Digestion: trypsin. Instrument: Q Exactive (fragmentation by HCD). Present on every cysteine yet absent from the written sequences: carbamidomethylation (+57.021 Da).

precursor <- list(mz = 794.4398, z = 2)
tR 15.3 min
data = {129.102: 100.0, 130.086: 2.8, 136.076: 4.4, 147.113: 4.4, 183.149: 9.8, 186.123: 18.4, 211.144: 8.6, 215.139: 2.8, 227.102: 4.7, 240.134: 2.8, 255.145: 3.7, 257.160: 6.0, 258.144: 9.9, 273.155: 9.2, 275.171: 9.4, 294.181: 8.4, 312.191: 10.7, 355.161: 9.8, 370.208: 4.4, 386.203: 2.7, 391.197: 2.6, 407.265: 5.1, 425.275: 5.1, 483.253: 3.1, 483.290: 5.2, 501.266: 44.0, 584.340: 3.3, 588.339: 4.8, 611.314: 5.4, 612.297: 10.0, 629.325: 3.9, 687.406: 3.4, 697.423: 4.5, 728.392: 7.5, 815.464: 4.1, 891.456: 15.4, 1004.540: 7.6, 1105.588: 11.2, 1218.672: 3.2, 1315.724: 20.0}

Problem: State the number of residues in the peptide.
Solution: 14 residues long.

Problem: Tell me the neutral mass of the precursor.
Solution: Multiplying (m/z − 1.00728) by 2 gives a neutral mass of 1586.865 Da.

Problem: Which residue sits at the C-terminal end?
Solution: It is lysine (K).

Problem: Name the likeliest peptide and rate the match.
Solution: SGKPLTIYVQPEQK
Reliability: 99%

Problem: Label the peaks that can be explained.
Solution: 147.113 [y1], 275.171 [y2], 501.266 [y4], 629.325 [y5], 728.392 [y6], 891.456 [y7], 1004.540 [y8], 1105.588 [y9], 1218.672 [y10], 1315.724 [y11], 273.155 [b3], 370.208 [b4], 483.290 [b5], 584.340 [b6], 697.423 [b7], 129.102 [y1-H2O], 130.086 [y1-NH3], 257.160 [y2-H2O], 258.144 [y2-NH3], 386.203 [y3-H2O], 483.253 [y4-H2O], 611.314 [y5-H2O], 612.297 [y5-NH3], 255.145 [b3-H2O], 183.149 [int(PL-CO)], 186.123 [int(GK)], 211.144 [int(PL)], 215.139 [int(LT)], 227.102 [int(PE)], 294.181 [int(PLT-H2O)], 312.191 [int(PLT)], 355.161 [int(QPE)], 391.197 [int(YVQ)], 425.275 [int(PLTI)], 588.339 [int(PLTIY)], 687.406 [int(PLTIYV)], 136.076 [immonium Y]

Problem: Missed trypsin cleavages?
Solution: None.